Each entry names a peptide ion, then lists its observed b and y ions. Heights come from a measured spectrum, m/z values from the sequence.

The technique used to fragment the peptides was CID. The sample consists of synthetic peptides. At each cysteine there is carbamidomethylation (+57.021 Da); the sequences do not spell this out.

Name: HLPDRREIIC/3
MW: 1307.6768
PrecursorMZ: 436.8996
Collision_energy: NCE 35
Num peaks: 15
174.605 1 b_3 2+
179.048 9 y_1
251.150 33 b_2
292.133 2 y_2
310.169 1 b_5 2+
388.220 3 b_6 2+
405.217 3 y_3
423.734 100 y_6 2+
452.741 6 b_7 2+
463.230 18 b_4
481.248 1 y_7 2+
509.283 11 b_8 2+
529.774 96 y_8 2+
565.825 24 b_9 2+
586.316 30 y_9 2+

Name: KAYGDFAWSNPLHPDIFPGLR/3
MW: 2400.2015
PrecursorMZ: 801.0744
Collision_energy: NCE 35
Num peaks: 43
288.203 2 y_2
345.224 1 y_3
363.203 1 b_3
442.277 6 y_4
457.758 3 y_8 2+
470.222 2 b_8 2+
526.288 11 y_9 2+
535.251 6 b_5
582.830 2 y_10 2+
589.346 6 y_5
619.285 5 b_11 2+
631.356 13 y_11 2+
675.828 4 b_12 2+
682.320 4 b_6
688.378 7 y_12 2+
702.430 19 y_6
731.894 11 y_13 2+
744.357 42 b_13 2+
753.357 8 b_7
792.883 5 b_14 2+
817.457 7 y_7
824.933 14 y_14 2+
850.397 8 b_15 2+
860.452 14 y_15 2+
906.939 3 b_16 2+
914.509 100 y_8
933.986 11 y_16 2+
939.436 8 b_8
980.473 5 b_17 2+
991.500 6 y_17 2+
1020.010 15 y_18 2+
1026.468 5 b_9
1028.999 2 b_18 2+
1051.568 16 y_9
1057.510 3 b_19 2+
1101.542 27 y_19 2+
1114.052 2 b_20 2+
1137.061 29 y_20 2+
1140.511 10 b_10
1164.652 2 y_10
1261.705 4 y_11
1350.648 17 b_12
1487.707 1 b_13

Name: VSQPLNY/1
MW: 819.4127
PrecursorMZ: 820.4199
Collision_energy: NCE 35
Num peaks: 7
296.124 7 y_2
409.208 2 y_3
506.261 100 y_4
525.303 8 b_5
634.320 12 y_5
639.346 36 b_6
721.352 2 y_6

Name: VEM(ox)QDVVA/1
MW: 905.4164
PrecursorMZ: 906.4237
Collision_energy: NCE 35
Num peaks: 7
376.154 2 b_3
504.212 3 b_4
531.277 1 y_5
619.239 9 b_5
678.313 3 y_6
718.308 68 b_6
817.376 100 b_7

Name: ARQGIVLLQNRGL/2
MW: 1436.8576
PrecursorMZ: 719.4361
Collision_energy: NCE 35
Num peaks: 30
228.146 3 b_2
313.193 3 b_6 2+
345.224 3 y_3
356.204 4 b_3
369.735 3 b_7 2+
407.251 4 y_7 2+
413.226 3 b_4
426.277 3 b_8 2+
456.785 3 y_8 2+
459.267 7 y_4
490.306 3 b_9 2+
513.327 4 y_9 2+
526.310 12 b_5
541.838 3 y_10 2+
547.327 6 b_10 2+
587.326 27 y_5
605.867 10 y_11 2+
625.378 55 b_6
653.889 100 b_12 2+
683.917 15 y_12 2+
700.410 16 y_6
738.462 21 b_7
813.494 22 y_7
851.546 21 b_8
912.562 36 y_8
979.605 15 b_9
1025.647 7 y_9
1082.668 15 y_10
1093.648 6 b_10
1210.727 24 y_11

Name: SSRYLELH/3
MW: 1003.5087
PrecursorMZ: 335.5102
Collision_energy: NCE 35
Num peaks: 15
156.077 11 y_1
175.071 15 b_2
199.605 7 y_3 2+
247.622 5 b_4 2+
256.147 5 y_4 2+
269.161 17 y_2
304.164 32 b_5 2+
368.685 7 b_6 2+
398.203 60 y_3
415.730 47 y_6 2+
425.227 4 b_7 2+
459.246 100 y_7 2+
494.236 7 b_4
511.287 7 y_4
607.320 3 b_5

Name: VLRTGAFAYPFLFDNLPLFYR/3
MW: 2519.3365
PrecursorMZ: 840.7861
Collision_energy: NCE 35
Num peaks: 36
338.182 11 y_2
369.261 1 b_3
408.740 1 b_8 2+
485.251 9 y_3
490.272 4 b_9 2+
538.798 4 b_10 2+
592.809 3 y_9 2+
598.367 5 b_6
612.332 8 b_11 2+
649.351 5 y_10 2+
668.874 24 b_12 2+
695.388 98 y_5
722.885 2 y_11 2+
742.408 11 b_13 2+
745.436 3 b_7
771.411 35 y_12 2+
799.922 12 b_14 2+
808.472 14 y_6
816.473 7 b_8
852.943 4 y_13 2+
856.943 4 b_15 2+
913.485 100 b_16 2+
922.515 9 y_7
962.012 5 b_17 2+
979.536 28 b_9
1018.554 11 b_18 2+
1026.025 1 y_17 2+
1037.542 17 y_8
1076.589 3 b_10
1092.088 31 b_19 2+
1173.620 17 b_20 2+
1184.610 22 y_9
1223.657 7 b_11
1297.694 3 y_10
1336.741 4 b_12
1541.815 3 y_12

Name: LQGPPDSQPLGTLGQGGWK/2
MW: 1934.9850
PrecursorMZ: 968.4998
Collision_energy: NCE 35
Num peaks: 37
299.171 5 b_3
333.192 55 y_2
390.214 9 y_3
396.224 6 b_4
447.235 9 y_4
452.238 14 y_9 2+
493.277 8 b_5
508.780 2 y_10 2+
557.306 2 y_11 2+
575.294 2 y_5
608.304 14 b_6
621.336 55 y_12 2+
632.315 15 y_6
664.852 5 y_13 2+
695.336 4 b_7
745.399 9 y_7
770.891 6 y_15 2+
819.418 49 y_16 2+
823.394 18 b_8
846.447 9 y_8
847.928 100 y_17 2+
903.468 24 y_9
911.958 10 y_18 2+
920.447 5 b_9
1016.552 5 y_10
1033.531 9 b_10
1090.553 4 b_11
1113.605 84 y_11
1191.600 4 b_12
1241.664 8 y_12
1304.684 6 b_13
1328.696 21 y_13
1443.723 2 y_14
1489.765 2 b_15
1540.775 9 y_15
1637.828 2 y_16
1694.850 6 y_17

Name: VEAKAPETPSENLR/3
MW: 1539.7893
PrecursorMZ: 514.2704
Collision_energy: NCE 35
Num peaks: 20
201.627 7 y_3 2+
229.118 16 b_2
358.190 100 y_6 2+
363.195 2 b_7 2+
402.246 1 y_3
408.714 13 y_7 2+
413.719 23 b_8 2+
462.245 2 b_9 2+
499.287 9 b_5
505.761 5 b_10 2+
531.289 3 y_4
557.280 2 y_10 2+
618.321 9 y_5
621.328 3 y_11 2+
656.846 75 y_12 2+
715.373 27 y_6
721.368 12 y_13 2+
725.383 7 b_7
816.421 1 y_7
826.430 34 b_8

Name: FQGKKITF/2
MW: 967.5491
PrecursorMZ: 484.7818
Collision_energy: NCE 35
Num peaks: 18
166.086 26 y_1
231.129 1 b_4 2+
267.134 17 y_2
276.134 35 b_2
333.156 3 b_3
347.218 3 y_6 2+
351.719 2 b_6 2+
380.218 4 y_3
402.242 28 b_7 2+
411.248 37 y_7 2+
461.251 13 b_4
508.313 8 y_4
589.346 5 b_5
636.408 6 y_5
693.429 100 y_6
702.430 17 b_6
803.477 22 b_7
821.488 3 y_7

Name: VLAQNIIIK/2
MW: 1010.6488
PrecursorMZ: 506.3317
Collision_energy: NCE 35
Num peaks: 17
147.113 2 y_1
213.160 27 b_2
260.197 6 y_2
284.197 3 b_3
373.281 6 y_3
400.255 12 y_7 2+
412.255 3 b_4
456.797 13 y_8 2+
486.365 4 y_4
526.298 1 b_5
600.408 8 y_5
639.382 2 b_6
728.466 13 y_6
752.466 5 b_7
799.504 100 y_7
865.551 10 b_8
912.588 4 y_8

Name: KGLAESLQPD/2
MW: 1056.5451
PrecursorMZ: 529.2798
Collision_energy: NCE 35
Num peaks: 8
231.098 51 y_2
359.156 1 y_3
414.235 1 b_8 2+
462.761 4 b_9 2+
499.287 2 b_5
559.272 1 y_5
699.404 4 b_7
827.462 100 b_8

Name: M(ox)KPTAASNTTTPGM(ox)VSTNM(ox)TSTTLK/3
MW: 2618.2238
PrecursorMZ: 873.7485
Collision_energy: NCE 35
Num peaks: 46
276.138 1 b_2
361.245 2 y_3
456.229 1 y_8 2+
459.721 2 b_9 2+
462.292 3 y_4
510.245 1 b_10 2+
545.275 2 b_5
549.324 2 y_5
550.269 4 y_10 2+
560.769 5 b_11 2+
599.803 4 y_11 2+
616.312 4 b_6
637.806 1 b_13 2+
650.372 6 y_6
673.321 1 y_12 2+
703.344 5 b_7
711.324 5 b_14 2+
750.358 100 y_14 2+
760.858 21 b_15 2+
797.407 5 y_7
800.881 17 y_15 2+
804.374 4 b_16 2+
817.387 3 b_8
851.405 6 y_16 2+
854.898 9 b_17 2+
901.929 3 y_17 2+
911.450 9 y_8
918.435 3 b_9
958.951 2 y_18 2+
985.437 4 b_19 2+
1002.467 4 y_19 2+
1012.498 7 y_9
1019.483 8 b_10
1035.961 4 b_20 2+
1037.985 3 y_20 2+
1079.477 2 b_21 2+
1099.530 24 y_10
1120.530 43 b_11
1124.028 1 y_22 2+
1172.554 4 y_23 2+
1180.524 2 b_23 2+
1198.598 8 y_11
1237.066 3 b_24 2+
1274.604 1 b_13
1402.655 1 y_13
1499.708 15 y_14

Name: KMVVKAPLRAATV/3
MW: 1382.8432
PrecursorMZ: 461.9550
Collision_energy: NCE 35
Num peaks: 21
219.134 4 y_2
315.700 1 y_6 2+
329.209 5 b_6 2+
359.211 2 b_3
364.227 55 y_7 2+
377.736 1 b_7 2+
399.745 27 y_8 2+
434.278 2 b_8 2+
512.328 2 b_9 2+
513.327 4 y_10 2+
517.309 3 y_5
547.847 1 b_10 2+
562.861 15 y_11 2+
583.366 9 b_11 2+
586.375 14 b_5
628.381 100 y_12 2+
630.393 6 y_6
633.889 30 b_12 2+
657.412 8 b_6
727.446 26 y_7
798.483 7 y_8